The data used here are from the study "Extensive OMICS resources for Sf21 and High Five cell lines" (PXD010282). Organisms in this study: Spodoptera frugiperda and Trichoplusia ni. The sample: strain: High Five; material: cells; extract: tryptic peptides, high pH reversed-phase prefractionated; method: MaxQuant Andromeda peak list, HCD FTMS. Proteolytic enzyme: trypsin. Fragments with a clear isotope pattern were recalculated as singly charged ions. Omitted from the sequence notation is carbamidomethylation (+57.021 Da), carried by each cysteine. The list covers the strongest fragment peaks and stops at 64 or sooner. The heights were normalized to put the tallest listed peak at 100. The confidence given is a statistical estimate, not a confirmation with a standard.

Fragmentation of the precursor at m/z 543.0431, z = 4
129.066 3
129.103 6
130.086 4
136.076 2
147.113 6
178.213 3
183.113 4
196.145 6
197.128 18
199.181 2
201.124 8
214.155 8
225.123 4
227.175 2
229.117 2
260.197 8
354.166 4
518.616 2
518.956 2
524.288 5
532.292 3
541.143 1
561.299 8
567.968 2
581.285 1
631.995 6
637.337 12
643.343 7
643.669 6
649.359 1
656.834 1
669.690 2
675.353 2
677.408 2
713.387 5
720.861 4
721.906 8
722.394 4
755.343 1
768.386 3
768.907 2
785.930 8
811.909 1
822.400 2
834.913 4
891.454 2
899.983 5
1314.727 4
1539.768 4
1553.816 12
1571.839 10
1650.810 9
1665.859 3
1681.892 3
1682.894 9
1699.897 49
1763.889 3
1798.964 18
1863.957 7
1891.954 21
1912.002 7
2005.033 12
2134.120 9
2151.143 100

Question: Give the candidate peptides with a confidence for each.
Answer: QIEVEQQEILRREEELK
Chance of being right: 99%

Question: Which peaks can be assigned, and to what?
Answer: 129.103 = y1-H2O, 130.086 = y1-NH3, 147.113 = y1, 199.181 = internal-IL-CO, 201.124 = internal-EV-CO, 214.155 = a2, 225.123 = b2-NH3, 227.175 = internal-IL, 229.117 = internal-EV, 260.197 = y2, 354.166 = b3-NH3, 524.288 = y12^3, 581.285 = b5-H2O, 637.337 = b15^3, 643.343 = y15^3, 649.359 = y10-NH3^2, 675.353 = b11-NH3^2, 713.387 = y11-NH3^2, 721.906 = y11^2, 785.930 = y12^2, 899.983 = y14^2, 1314.727 = y10, 1553.816 = y12-NH3, 1681.892 = y13-H2O, 1682.894 = y13-NH3, 1699.897 = y13, 1763.889 = b14-NH3, 1798.964 = y14, 1891.954 = b15-H2O, 2005.033 = b16-H2O

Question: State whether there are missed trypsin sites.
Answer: Number missed: 2, directly after R11 and R12.